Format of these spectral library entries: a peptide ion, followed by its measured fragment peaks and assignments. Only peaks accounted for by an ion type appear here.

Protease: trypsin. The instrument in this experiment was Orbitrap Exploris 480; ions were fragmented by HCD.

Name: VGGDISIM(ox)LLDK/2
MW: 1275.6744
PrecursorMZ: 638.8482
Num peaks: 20
129.103 54 a2
147.114 11 y1
157.099 33 b2
262.142 13 y2
329.147 41 b4
343.164 15 internal-GGDI
348.161 10 internal-SIM(ox)
375.221 13 y3
488.306 15 y4
630.326 15 prec-NH3++
635.347 33 y5
684.435 10 y6-CH4SO
748.420 22 y6
771.465 44 y7-CH4SO
835.463 100 y7
948.552 21 y8
1063.575 16 y9
1113.621 35 y11-CH4SO
1120.608 21 y10
1177.620 57 y11
Conf.: 0.99